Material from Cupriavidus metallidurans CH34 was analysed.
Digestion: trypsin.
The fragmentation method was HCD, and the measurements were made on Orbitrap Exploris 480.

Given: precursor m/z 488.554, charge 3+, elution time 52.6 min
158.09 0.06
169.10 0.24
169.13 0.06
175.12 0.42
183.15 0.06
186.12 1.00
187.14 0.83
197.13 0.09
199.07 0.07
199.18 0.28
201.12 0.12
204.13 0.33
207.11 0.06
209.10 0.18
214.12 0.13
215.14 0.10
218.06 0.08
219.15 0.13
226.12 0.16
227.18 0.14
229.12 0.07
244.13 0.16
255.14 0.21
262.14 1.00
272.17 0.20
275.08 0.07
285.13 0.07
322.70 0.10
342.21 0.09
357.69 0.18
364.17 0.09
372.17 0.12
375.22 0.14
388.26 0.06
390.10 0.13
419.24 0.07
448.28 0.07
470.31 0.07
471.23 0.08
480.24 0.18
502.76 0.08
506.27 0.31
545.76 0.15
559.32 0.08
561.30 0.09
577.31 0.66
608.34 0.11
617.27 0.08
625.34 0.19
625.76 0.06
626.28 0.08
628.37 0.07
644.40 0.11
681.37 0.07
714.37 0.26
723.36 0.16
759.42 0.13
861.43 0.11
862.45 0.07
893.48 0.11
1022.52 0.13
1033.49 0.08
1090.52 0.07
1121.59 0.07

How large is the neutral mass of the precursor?
It is 1462.640 Da, since (m/z − 1.00728) × 3 gives that value.

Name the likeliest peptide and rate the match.
NVC[Carbamidomethyl]GGDFHASFPR, confident

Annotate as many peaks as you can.
y1-NH3 = 158.09; y1 = 175.12; a2 = 186.12; b2 = 214.12; y2-NH3 = 255.14; y2 = 272.17; internal C[Carbamidomethyl]GG = 275.08; y6^2 = 357.69; internal C[Carbamidomethyl]GGD = 390.10; y3 = 419.24; y4 = 506.27; y10^2 = 545.76; y5 = 577.31; y6 = 714.37; y7 = 861.43; y9 = 1033.49
Likely also present: TLKVEGIDKFEGK, charge 3, m/z 488.61; its peaks: y2 = 204.13; b2 = 215.14; y4 = 480.24; y5 = 608.34; b6 = 628.37; y6 = 723.36; y8 = 893.48; y9 = 1022.52; y10 = 1121.59